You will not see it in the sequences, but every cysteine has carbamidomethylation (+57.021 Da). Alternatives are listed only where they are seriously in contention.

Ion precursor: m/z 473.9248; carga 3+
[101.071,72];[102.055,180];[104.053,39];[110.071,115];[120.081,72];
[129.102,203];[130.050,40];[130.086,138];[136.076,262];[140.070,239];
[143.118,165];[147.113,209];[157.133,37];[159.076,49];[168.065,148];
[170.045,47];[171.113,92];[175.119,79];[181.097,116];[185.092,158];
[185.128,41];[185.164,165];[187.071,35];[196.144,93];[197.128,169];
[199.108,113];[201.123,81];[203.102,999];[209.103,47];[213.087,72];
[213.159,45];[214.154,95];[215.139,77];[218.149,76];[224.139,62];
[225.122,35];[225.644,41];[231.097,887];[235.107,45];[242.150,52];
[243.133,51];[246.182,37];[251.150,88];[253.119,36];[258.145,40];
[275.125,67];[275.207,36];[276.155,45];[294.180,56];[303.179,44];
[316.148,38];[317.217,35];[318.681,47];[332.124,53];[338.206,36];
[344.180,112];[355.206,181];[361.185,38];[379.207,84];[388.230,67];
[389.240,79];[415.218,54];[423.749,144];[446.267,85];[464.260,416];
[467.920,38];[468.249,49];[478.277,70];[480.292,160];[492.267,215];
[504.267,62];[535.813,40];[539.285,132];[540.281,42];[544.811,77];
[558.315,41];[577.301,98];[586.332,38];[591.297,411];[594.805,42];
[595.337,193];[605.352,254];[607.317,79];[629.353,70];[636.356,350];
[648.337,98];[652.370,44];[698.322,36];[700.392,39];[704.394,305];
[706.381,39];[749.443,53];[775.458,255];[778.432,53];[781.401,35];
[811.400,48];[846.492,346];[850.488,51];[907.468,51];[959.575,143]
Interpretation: TETEIAAVLHHAK (0.99)
Mods: none | Molecular formula: C62H102N18O20 | Intensity explained: 53% | Bond coverage: 10 of 12 | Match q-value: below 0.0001 | Protein: Serpin domain-containing protein (NEZAVI_LOCUS7016, A0A9P0H7T5) | Neutral mass: 1418.753 Da
Identified fragments: 147.113 = y1; 218.149 = y2; 355.206 = y3; 492.267 = y4; 605.352 = y5; 303.179 = y5^2+; 775.458 = y7; 388.230 = y7^2+; 846.492 = y8; 423.749 = y8^2+; 959.575 = y9; 480.292 = y9^2+; 544.811 = y10^2+; 595.337 = y11^2+; 231.097 = b2; 129.102 = y1-H2O; 130.086 = y1-NH3; 201.123 = y2-NH3; 535.813 = y10-H2O^2+; 586.332 = y11-H2O^2+; 213.087 = b2-H2O; 203.102 = a2; 467.920 = prec-H2O^3+; 468.249 = prec-NH3^3+; 143.118 = int(AV-CO); 157.133 = int(IA-CO); 171.113 = int(AV); 185.128 = int(IA); 185.164 = int(VL-CO); 209.103 = int(HA); 213.159 = int(VL); 215.139 = int(EI-CO); 225.122 = int(EI-H2O); 242.150 = int(AAV); 243.133 = int(EI); 275.125 = int(HH); 344.180 = int(TEI); 415.218 = int(TEIA); 102.055 = immonium E; 110.071 = immonium H
Probable second peptide in the scan: LHQVEYAMEAVK [z=3] - 246.182 = y2; 251.150 = b2; 317.217 = y3; 379.207 = b3; 478.277 = b4; 577.301 = y5; 607.317 = b5; 648.337 = y6; 811.400 = y7

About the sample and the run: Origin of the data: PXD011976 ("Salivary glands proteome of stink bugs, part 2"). Origin (species): Nezara viridula. Recorded for this sample: material: salivary glands; sex and stage: mature female; extract: soluble protein extract, trypsin digest. Protease: trypsin. Measured on Q Exactive Plus.